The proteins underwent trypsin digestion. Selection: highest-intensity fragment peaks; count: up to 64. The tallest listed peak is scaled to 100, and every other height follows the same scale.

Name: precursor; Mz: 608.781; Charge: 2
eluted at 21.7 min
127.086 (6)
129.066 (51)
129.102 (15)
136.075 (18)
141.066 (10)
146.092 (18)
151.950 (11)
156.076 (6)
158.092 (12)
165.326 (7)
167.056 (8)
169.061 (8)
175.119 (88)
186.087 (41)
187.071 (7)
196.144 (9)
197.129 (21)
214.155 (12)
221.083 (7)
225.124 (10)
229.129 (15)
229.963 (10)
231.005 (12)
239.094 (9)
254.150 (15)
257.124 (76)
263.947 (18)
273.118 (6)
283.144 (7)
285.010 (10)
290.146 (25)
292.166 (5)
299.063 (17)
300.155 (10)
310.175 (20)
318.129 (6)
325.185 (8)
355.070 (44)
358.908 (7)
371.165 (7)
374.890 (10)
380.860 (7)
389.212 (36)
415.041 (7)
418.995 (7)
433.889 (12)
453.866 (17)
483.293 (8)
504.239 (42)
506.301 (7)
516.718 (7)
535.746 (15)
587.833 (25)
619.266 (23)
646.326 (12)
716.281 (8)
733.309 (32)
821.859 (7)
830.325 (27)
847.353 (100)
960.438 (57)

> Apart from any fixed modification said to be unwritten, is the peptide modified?
No reportable modification.

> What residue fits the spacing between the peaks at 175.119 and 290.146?
The two peaks differ by 115.027; this matches aspartate (D), residue mass 115.027.

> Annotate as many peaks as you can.
175.119 [y_1]; 290.146 [y_2]; 389.212 [y_3]; 504.239 [y_4]; 619.266 [y_5]; 733.309 [y_6]; 847.353 [y_7]; 960.438 [y_8]; 129.066 [b_2]; 257.124 [b_3]; 158.092 [y_1-NH3]; 273.118 [y_2-NH3]; 716.281 [y_6-NH3]; 830.325 [y_7-NH3]; 535.746 [y_9-H2O^2]; 229.129 [a_3]; 186.087 [int GQ]

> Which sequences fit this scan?
AGQLNNDDVDR
Match probability: 99%

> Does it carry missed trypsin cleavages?
None were missed.

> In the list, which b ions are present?
b2 and b3.

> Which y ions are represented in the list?
y1, y2, y3, y4, y5, y6, y7 and y8.

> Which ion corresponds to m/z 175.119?
The annotation at m/z 175.119 is y_1, which stands for the last residue (R), charge 1+.